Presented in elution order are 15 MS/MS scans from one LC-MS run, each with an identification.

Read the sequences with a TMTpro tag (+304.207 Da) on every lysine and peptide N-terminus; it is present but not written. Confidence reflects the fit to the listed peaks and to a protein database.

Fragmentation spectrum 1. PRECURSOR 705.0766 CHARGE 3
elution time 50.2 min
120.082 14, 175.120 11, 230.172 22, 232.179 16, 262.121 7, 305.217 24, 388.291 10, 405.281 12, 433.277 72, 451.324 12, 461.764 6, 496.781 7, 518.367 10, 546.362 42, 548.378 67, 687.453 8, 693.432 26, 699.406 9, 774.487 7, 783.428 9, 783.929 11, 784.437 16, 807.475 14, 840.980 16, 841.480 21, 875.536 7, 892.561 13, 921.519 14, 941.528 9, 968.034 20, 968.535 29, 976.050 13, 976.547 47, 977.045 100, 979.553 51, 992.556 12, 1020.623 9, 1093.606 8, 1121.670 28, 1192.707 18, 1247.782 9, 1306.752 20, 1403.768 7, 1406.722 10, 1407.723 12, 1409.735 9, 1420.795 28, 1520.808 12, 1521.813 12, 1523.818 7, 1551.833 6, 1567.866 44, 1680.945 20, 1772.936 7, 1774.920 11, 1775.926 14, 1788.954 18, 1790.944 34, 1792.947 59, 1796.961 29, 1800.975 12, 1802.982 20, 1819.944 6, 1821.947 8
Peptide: QIFNNATQTSRPK
Assignment confidence: 99%
Molecular formula: C80[13C]14H155N23[15N]4O27
Calculated monoisotopic mass: 2112.1937 Da
Precursor error: +6.8 ppm
Bonds covered: 11 of 12
Matched peaks: {"433.277": "b1", "548.378": "y2", "1567.866": "y11", "546.362": "b2", "1420.795": "y10", "1121.670": "y7", "693.432": "b3", "305.217": "whole tag", "841.480": "y12²⁺ iso1", "1680.945": "y12", "1306.752": "y9", "1192.707": "y8", "840.980": "y12²⁺", "784.437": "y11²⁺", "120.082": "imm F", "921.519": "b5", "807.475": "b4", "892.561": "y5", "451.324": "y1", "992.556": "b6", "405.281": "a1", "783.929": "b11²⁺ iso1", "518.367": "a2", "1020.623": "y6", "1409.735": "b10", "783.428": "b11²⁺", "699.406": "prec-NH3³⁺", "687.453": "y3-NH3", "1093.606": "b7", "875.536": "y5-NH3", "1403.768": "y10-NH3", "262.121": "int. FN", "774.487": "y4-NH3"}

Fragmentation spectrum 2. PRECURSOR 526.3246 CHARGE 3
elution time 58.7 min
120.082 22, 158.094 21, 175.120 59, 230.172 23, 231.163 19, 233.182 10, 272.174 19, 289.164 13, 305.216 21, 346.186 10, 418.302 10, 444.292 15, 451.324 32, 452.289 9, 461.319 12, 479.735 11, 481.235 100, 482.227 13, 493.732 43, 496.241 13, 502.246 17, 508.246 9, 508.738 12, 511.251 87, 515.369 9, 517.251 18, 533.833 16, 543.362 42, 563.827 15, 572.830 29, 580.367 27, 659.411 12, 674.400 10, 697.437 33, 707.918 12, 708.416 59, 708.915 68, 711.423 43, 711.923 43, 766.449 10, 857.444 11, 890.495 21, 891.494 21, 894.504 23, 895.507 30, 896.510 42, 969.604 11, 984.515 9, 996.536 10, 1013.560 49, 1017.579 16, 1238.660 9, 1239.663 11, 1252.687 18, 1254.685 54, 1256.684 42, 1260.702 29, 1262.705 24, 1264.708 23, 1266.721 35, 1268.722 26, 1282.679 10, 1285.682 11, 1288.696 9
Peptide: RVPGPWEK
Assignment confidence: 90%
Molecular formula: C61[13C]14H119N15[15N]4O17
Calculated monoisotopic mass: 1575.9382 Da
Precursor error: +8.7 ppm
Bonds covered: 5 of 7
Matched peaks: {"543.362": "b2-NH3", "697.437": "b4-NH3", "451.324": "y1", "580.367": "y2", "305.216": "whole tag", "231.163": "b1²⁺", "1017.579": "y6", "563.827": "b7²⁺", "461.319": "b1", "766.449": "y3"}

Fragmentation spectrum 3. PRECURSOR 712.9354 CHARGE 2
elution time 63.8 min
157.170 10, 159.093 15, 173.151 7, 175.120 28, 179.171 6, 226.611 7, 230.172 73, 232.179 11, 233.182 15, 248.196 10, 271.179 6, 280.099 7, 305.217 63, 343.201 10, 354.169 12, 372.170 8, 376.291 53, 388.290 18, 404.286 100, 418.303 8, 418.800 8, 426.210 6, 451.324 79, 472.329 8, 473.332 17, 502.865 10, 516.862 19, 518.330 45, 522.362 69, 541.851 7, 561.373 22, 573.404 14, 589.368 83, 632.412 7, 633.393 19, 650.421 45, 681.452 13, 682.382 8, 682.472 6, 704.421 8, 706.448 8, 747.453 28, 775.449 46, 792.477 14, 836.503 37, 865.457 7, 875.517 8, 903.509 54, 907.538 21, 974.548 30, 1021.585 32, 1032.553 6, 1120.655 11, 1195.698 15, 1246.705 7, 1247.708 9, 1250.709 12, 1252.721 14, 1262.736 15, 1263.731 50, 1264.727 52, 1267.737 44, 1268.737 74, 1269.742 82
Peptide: VNAWQAK
Assignment confidence: 99%
Molecular formula: C53[13C]14H107N13[15N]4O16
Calculated monoisotopic mass: 1423.8433 Da
Precursor error: +9.1 ppm
Bonds covered: 6 of 6
Matched peaks: {"404.286": "b1", "589.368": "b3", "451.324": "y1", "522.362": "y2", "305.217": "whole tag", "903.509": "b5", "376.291": "a1", "775.449": "b4", "650.421": "y3", "518.330": "b2", "836.503": "y4", "1021.585": "y6", "974.548": "b6", "747.453": "a4", "561.373": "a3", "907.538": "y5", "633.393": "y3-NH3", "159.093": "imm W", "704.421": "prec-NH3²⁺", "372.170": "int. NAW", "875.517": "a5", "632.412": "y3-H2O"}

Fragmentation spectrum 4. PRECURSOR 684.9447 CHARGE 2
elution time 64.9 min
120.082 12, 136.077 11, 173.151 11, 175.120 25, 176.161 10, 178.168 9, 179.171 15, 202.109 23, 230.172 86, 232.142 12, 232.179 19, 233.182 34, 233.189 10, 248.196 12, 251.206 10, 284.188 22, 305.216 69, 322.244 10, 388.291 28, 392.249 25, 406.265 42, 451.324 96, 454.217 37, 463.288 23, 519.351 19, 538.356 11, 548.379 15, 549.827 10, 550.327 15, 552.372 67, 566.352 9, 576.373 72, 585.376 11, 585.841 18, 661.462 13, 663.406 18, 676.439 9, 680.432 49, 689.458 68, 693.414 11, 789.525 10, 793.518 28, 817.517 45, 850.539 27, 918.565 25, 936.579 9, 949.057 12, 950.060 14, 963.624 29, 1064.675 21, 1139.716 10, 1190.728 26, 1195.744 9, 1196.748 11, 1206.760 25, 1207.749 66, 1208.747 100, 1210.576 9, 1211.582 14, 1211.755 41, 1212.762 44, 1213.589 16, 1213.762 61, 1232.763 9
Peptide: TLGLQTK
Assignment confidence: 99%
Molecular formula: C49[13C]14H111N11[15N]4O17
Calculated monoisotopic mass: 1367.8633 Da
Precursor error: +8.4 ppm
Bonds covered: 6 of 6
Matched peaks: {"451.324": "y1", "576.373": "b3", "305.216": "whole tag", "689.458": "b4", "552.372": "y2", "680.432": "y3", "817.517": "b5", "406.265": "b1", "963.624": "y6", "793.518": "y4", "850.539": "y5", "918.565": "b6", "519.351": "b2", "663.406": "y3-NH3", "548.379": "a3", "661.462": "a4", "789.525": "a5"}

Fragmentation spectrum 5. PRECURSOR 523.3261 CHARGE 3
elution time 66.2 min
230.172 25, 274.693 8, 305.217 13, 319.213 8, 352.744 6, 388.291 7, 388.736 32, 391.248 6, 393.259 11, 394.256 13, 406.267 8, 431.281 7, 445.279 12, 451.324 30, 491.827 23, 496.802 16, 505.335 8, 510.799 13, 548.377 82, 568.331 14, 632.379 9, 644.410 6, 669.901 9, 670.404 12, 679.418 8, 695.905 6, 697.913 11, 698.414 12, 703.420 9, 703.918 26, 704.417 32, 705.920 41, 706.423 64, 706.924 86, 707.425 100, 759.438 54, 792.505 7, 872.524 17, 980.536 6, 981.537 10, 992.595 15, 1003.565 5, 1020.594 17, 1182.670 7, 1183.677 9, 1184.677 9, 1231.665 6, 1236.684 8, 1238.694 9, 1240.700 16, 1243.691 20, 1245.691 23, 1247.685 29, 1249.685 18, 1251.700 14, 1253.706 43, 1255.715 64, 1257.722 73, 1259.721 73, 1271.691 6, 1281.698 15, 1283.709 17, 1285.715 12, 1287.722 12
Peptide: TVRDLMPK
Assignment confidence: 95%
Molecular formula: C57[13C]14H124N14[15N]4O18S
Calculated monoisotopic mass: 1566.9413 Da
Precursor error: +9.7 ppm
Bonds covered: 6 of 7
Matched peaks: {"548.377": "y2", "759.438": "b4-NH3", "388.736": "b4²⁺", "451.324": "y1", "1020.594": "b6", "872.524": "b5-NH3", "992.595": "a6", "510.799": "b6²⁺", "305.217": "whole tag", "445.279": "b5²⁺", "505.335": "b2", "679.418": "y3", "406.267": "b1", "274.693": "y2²⁺", "792.505": "y4", "644.410": "b3-NH3", "1003.565": "b6-NH3"}

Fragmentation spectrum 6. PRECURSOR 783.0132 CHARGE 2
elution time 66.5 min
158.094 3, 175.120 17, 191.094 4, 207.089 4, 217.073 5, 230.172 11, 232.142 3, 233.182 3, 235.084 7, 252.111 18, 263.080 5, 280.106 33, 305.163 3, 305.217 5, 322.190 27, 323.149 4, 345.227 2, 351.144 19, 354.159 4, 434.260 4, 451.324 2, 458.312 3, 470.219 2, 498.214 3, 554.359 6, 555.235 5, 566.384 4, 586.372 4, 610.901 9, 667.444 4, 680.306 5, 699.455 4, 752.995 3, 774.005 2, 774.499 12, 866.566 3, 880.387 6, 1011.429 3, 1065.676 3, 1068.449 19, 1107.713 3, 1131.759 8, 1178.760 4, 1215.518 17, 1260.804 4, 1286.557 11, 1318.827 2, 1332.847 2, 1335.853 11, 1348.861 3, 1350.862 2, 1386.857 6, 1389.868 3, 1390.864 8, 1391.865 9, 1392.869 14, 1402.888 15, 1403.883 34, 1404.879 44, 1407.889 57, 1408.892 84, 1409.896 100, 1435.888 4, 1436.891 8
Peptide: EKIQLLGR
Assignment confidence: 90%
Molecular formula: C58[13C]14H127N15[15N]4O18
Calculated monoisotopic mass: 1563.9958 Da
Precursor error: +10.3 ppm
Bonds covered: 7 of 7
Matched peaks: {"175.120": "y1", "774.499": "prec-NH3²⁺", "610.901": "b5²⁺", "1131.759": "y7", "554.359": "b4²⁺", "305.217": "whole tag", "699.455": "y6", "667.444": "b6²⁺", "566.384": "y7²⁺", "434.260": "b1", "586.372": "y5", "458.312": "y4", "866.566": "b2", "232.142": "y2", "158.094": "y1-NH3", "1107.713": "b4", "345.227": "y3", "774.005": "prec-H2O²⁺"}

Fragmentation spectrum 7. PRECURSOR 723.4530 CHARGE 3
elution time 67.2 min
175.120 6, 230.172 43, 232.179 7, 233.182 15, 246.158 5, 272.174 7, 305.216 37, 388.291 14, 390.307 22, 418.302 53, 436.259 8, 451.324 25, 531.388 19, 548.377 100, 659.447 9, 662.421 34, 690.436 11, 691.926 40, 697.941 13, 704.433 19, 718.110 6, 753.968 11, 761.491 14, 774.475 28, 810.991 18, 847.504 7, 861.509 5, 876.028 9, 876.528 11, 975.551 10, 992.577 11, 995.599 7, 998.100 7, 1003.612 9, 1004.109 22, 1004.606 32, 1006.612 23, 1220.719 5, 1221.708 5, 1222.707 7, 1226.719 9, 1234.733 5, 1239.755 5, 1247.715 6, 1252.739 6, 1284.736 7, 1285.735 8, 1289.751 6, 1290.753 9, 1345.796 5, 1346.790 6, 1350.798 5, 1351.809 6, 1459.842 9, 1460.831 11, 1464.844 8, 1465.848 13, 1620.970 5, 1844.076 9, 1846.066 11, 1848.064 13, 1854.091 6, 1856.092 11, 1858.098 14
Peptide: IIQDSNKVNPK
Assignment confidence: 99%
Molecular formula: C78[13C]21H169N19[15N]6O27
Calculated monoisotopic mass: 2167.3146 Da
Precursor error: +10.4 ppm
Bonds covered: 10 of 10
Matched peaks: {"548.377": "y2", "418.302": "b1", "305.216": "whole tag", "662.421": "y3", "774.475": "b4", "451.324": "y1", "390.307": "a1", "531.388": "b2", "704.433": "b7²⁺", "810.991": "b9²⁺", "761.491": "y4", "697.941": "y7²⁺", "753.968": "b8²⁺", "876.528": "y10²⁺ iso1", "975.551": "b6", "659.447": "b3", "876.028": "y10²⁺", "1620.970": "b9", "861.509": "b5"}

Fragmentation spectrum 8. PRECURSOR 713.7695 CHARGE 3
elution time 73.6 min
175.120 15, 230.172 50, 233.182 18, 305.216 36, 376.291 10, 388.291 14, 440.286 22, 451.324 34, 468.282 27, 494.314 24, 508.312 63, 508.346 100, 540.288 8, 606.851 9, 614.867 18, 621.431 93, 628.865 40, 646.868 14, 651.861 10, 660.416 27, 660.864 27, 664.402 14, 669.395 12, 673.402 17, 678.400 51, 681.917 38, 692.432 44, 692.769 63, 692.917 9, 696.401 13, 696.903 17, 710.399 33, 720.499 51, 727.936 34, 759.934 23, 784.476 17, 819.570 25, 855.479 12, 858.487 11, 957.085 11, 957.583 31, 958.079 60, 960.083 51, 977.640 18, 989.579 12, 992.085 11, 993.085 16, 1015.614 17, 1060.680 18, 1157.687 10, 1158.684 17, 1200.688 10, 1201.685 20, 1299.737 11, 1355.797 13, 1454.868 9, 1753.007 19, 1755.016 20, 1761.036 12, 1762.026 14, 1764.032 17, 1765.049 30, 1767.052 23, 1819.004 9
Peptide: YKDM(+15.99)GTVVLGK
Assignment confidence: 99%
Molecular formula: C78[13C]21H166N16[15N]6O26S
Calculated monoisotopic mass: 2138.2591 Da
Precursor error: +12.9 ppm
Bonds covered: 8 of 10
Matched peaks: {"508.346": "y2", "621.431": "y3", "692.769": "prec-CH4SO³⁺ iso1", "508.312": "b3²⁺", "720.499": "y4", "692.432": "prec-CH4SO³⁺", "305.216": "whole tag", "451.324": "y1", "710.399": "b7²⁺", "468.282": "b1", "660.864": "b6²⁺", "819.570": "y5", "759.934": "b8²⁺", "440.286": "a1", "1060.680": "y8-CH4SO", "977.640": "y7", "1015.614": "b3", "1355.797": "b7-CH4SO", "651.861": "b6-H2O²⁺", "1454.868": "b8-CH4SO"}

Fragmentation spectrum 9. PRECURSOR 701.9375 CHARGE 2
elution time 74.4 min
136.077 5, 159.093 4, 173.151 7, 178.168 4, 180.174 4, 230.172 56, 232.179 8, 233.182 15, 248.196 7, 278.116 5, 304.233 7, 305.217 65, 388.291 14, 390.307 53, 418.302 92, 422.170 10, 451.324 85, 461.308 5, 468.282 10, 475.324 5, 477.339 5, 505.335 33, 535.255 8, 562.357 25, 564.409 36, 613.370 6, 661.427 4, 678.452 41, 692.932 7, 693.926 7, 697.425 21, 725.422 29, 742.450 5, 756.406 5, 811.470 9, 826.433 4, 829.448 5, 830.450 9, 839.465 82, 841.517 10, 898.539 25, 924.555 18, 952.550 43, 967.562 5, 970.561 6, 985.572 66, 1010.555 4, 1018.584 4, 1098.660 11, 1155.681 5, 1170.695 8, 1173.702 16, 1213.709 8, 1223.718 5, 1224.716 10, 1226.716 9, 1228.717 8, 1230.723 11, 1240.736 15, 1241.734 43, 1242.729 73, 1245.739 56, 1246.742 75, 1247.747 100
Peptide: ISGYNIK
Assignment confidence: 99%
Molecular formula: C52[13C]14H109N11[15N]4O17
Calculated monoisotopic mass: 1401.8477 Da
Precursor error: +9.1 ppm
Bonds covered: 6 of 6
Matched peaks: {"418.302": "b1", "451.324": "y1", "839.465": "b5", "985.572": "y6", "305.217": "whole tag", "390.307": "a1", "952.550": "b6", "678.452": "y3", "564.409": "y2", "505.335": "b2", "725.422": "b4", "562.357": "b3", "898.539": "y5", "697.425": "a4", "924.555": "a6", "841.517": "y4", "422.170": "int. SGYN", "811.470": "a5", "692.932": "prec-H2O²⁺", "967.562": "y6-H2O", "278.116": "int. YN", "136.077": "imm Y", "477.339": "a2", "661.427": "y3-NH3"}

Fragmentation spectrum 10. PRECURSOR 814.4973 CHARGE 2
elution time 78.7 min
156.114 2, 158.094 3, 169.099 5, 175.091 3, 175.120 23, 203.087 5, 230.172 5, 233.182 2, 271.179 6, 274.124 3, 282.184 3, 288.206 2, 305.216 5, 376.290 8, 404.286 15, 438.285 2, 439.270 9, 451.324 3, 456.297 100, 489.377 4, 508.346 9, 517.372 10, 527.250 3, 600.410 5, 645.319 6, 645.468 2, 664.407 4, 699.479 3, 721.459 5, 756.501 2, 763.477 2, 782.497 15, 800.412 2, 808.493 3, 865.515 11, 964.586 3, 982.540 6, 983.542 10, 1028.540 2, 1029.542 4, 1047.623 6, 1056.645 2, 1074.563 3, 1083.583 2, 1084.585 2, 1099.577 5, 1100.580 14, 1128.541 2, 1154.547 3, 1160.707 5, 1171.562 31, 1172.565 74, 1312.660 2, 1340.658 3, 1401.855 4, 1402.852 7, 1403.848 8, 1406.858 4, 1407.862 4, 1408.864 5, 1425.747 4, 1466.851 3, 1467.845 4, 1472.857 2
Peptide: VIM(+15.99)VGSGGVGK
Assignment confidence: 90%
Molecular formula: C59[13C]14H128N14[15N]4O20S
Calculated monoisotopic mass: 1626.9624 Da
Precursor error: +10.8 ppm
Bonds covered: 8 of 10
Matched peaks: {"782.497": "prec-CH4SO²⁺", "404.286": "b1", "865.515": "y7", "517.372": "b2", "508.346": "y2", "376.290": "a1", "1047.623": "y9-CH4SO", "721.459": "y5", "305.216": "whole tag", "600.410": "b3-CH4SO", "1160.707": "y10-CH4SO", "489.377": "a2", "664.407": "b3", "964.586": "y8", "808.493": "y6", "451.324": "y1", "699.479": "b4-CH4SO", "763.477": "b4", "1056.645": "b9-CH4SO", "756.501": "b5-CH4SO"}

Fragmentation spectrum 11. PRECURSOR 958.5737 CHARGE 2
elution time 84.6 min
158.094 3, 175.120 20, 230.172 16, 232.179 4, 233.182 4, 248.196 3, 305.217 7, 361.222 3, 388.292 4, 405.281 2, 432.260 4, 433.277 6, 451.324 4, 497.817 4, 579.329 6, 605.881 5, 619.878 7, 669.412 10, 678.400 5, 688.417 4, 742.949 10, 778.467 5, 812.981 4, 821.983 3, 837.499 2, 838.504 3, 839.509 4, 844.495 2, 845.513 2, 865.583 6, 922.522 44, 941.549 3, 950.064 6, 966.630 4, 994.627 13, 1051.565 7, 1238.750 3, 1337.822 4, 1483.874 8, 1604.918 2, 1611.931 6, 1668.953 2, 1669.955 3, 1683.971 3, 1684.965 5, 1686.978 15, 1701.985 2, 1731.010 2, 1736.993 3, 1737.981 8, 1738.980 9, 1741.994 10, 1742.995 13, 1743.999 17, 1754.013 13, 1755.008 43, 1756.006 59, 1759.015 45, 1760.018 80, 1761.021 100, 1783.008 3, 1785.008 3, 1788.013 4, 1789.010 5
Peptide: QKEPFVFASVR
Assignment confidence: 99%
Molecular formula: C77[13C]14H144N18[15N]4O22
Calculated monoisotopic mass: 1915.1177 Da
Precursor error: +7.9 ppm
Bonds covered: 9 of 10
Matched peaks: {"922.522": "y8", "175.120": "y1", "994.627": "b3", "669.412": "b6²⁺", "742.949": "b7²⁺", "1483.874": "y10", "619.878": "b5²⁺", "1051.565": "y9", "305.217": "whole tag", "865.583": "b2", "950.064": "prec-NH3²⁺", "579.329": "y5", "433.277": "b1", "678.400": "y6", "778.467": "b8²⁺", "432.260": "y4", "966.630": "a3", "1337.822": "b6", "812.981": "b9-H2O²⁺", "821.983": "b9²⁺", "361.222": "y3", "1238.750": "b5", "158.094": "y1-NH3", "405.281": "a1"}

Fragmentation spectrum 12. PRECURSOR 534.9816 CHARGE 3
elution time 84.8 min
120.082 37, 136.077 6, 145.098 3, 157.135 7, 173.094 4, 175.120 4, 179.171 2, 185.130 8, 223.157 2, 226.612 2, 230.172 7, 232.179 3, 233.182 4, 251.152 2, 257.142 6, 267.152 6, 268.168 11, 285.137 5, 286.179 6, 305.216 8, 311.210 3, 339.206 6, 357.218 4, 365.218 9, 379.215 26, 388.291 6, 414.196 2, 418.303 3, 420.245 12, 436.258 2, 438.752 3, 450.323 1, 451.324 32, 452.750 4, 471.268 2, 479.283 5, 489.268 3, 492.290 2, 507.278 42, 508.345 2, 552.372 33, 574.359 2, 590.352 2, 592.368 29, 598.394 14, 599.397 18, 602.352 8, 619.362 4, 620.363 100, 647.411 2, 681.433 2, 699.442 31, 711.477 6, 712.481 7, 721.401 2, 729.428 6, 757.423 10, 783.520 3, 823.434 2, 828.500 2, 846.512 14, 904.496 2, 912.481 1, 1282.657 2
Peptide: DSLHFFTK
Assignment confidence: 99%
Molecular formula: C63[13C]14H117N13[15N]4O19
Calculated monoisotopic mass: 1601.9063 Da
Precursor error: +10.4 ppm
Bonds covered: 7 of 7
Matched peaks: {"620.363": "b3", "507.278": "b2", "120.082": "imm F", "552.372": "y2", "451.324": "y1", "699.442": "y3", "592.368": "a3", "379.215": "b4²⁺", "846.512": "y4", "420.245": "b1", "757.423": "b4", "602.352": "b3-H2O", "305.216": "whole tag", "729.428": "a4", "257.142": "int. HF-CO", "285.137": "int. HF", "479.283": "a2", "452.750": "b5²⁺", "489.268": "b2-H2O", "492.290": "y5²⁺", "681.433": "y3-H2O", "223.157": "int. LH-CO", "828.500": "y4-H2O", "251.152": "int. LH", "904.496": "b5"}

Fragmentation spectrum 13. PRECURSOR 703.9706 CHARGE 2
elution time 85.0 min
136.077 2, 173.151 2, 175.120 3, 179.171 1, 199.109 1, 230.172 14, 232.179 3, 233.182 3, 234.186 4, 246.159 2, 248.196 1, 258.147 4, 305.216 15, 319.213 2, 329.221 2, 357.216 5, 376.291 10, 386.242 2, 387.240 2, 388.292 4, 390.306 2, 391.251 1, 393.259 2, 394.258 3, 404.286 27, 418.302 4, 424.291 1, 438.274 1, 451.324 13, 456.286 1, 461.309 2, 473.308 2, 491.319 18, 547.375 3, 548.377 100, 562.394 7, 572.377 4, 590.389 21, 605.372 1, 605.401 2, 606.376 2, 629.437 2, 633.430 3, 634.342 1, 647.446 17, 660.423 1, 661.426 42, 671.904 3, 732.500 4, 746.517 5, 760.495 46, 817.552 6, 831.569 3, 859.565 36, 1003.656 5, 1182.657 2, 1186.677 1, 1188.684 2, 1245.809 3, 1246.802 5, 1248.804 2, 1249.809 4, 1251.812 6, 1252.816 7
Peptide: VSVAVVPK
Assignment confidence: 99%
Molecular formula: C53[13C]14H117N11[15N]4O16
Calculated monoisotopic mass: 1405.9154 Da
Precursor error: +8.0 ppm
Bonds covered: 7 of 7
Matched peaks: {"548.377": "y2", "760.495": "b5", "661.426": "b4", "859.565": "b6", "404.286": "b1", "590.389": "b3", "491.319": "b2", "647.446": "y3", "305.216": "whole tag", "451.324": "y1", "376.291": "a1", "562.394": "a3", "817.552": "y5", "357.216": "int. SVAV", "1003.656": "y7", "746.517": "y4", "732.500": "a5", "258.147": "int. SVA", "572.377": "b3-H2O", "831.569": "a6", "633.430": "a4", "629.437": "y3-H2O", "473.308": "b2-H2O"}

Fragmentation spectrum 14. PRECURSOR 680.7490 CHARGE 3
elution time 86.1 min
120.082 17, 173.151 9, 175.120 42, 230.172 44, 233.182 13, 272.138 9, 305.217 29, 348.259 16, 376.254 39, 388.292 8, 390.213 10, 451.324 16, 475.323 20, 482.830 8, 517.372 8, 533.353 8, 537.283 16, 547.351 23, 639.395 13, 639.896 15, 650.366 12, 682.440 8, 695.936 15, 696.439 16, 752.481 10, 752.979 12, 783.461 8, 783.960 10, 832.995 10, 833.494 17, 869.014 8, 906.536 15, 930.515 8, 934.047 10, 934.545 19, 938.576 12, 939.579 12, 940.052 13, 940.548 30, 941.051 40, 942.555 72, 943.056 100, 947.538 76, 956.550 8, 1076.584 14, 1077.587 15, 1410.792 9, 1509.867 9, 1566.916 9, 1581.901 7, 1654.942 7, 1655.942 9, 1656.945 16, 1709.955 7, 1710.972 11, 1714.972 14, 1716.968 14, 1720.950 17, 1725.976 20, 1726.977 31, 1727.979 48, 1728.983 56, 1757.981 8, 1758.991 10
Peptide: AVGKEPSLIFTNR
Assignment confidence: 99%
Molecular formula: C80[13C]14H156N20[15N]4O25
Calculated monoisotopic mass: 2039.2025 Da
Precursor error: +11.1 ppm
Bonds covered: 9 of 12
Matched peaks: {"947.538": "y8", "175.120": "y1", "376.254": "b1", "305.217": "whole tag", "547.351": "b5²⁺", "475.323": "b2", "120.082": "imm F", "833.494": "y12²⁺ iso1", "348.259": "a1", "696.439": "b8²⁺ iso1", "537.283": "y4", "695.936": "b8²⁺", "1077.587": "y9 iso1", "639.896": "b7²⁺ iso1", "1076.584": "y9", "639.395": "b7²⁺", "752.979": "b9²⁺ iso1", "650.366": "y5", "752.481": "b9²⁺", "832.995": "y12²⁺", "783.960": "y11²⁺ iso1", "390.213": "y3", "272.138": "y2-NH3", "783.461": "y11²⁺", "482.830": "b4²⁺", "930.515": "y8-NH3"}

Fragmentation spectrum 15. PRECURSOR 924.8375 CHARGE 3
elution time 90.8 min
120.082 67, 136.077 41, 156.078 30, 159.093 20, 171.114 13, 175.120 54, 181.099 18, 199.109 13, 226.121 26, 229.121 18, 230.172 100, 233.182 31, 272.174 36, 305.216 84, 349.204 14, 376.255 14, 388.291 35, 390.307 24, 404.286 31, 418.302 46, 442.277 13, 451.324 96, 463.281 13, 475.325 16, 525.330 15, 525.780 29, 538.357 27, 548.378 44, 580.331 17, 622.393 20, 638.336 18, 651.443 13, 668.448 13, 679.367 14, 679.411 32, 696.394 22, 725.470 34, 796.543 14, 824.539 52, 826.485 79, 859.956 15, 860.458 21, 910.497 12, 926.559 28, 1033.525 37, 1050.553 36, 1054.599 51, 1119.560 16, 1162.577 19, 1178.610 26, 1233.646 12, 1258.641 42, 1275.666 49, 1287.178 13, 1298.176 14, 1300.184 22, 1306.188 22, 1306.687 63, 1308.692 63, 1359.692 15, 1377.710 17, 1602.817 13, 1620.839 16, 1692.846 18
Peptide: LGFGFVEVGSVTPQPQEGNPRPR
Assignment confidence: 99%
Molecular formula: C118[13C]7H195N33[15N]2O36
Calculated monoisotopic mass: 2771.4680 Da
Precursor error: +8.2 ppm
Bonds covered: 13 of 22
Matched peaks: {"305.216": "whole tag", "826.485": "b5", "120.082": "imm F", "175.120": "y1", "1054.599": "b7", "1275.666": "y11", "418.302": "b1", "1258.641": "y11-NH3", "1033.525": "y9-NH3", "1050.553": "y9", "272.174": "y2", "679.411": "b4", "525.780": "y9²⁺", "1178.610": "y10", "390.307": "a1", "696.394": "y6", "860.458": "y16²⁺ iso1", "622.393": "b3", "638.336": "y11²⁺", "475.325": "b2", "525.330": "y4", "1359.692": "y12-NH3", "859.956": "y16²⁺", "679.367": "y6-NH3", "1602.817": "y15-NH3"}

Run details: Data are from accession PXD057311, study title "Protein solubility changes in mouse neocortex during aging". Sample: Mus musculus. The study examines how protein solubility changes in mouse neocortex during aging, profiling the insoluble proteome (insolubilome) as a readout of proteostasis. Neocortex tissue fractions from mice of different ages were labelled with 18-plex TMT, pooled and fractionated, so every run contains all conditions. Recorded for this sample: run type: fraction series; material: neocortex; fraction: basic pH fraction 20. Proteins were proteolysed with trypsin. Fragment spectra were generated by HCD and measured on Orbitrap Exploris 480.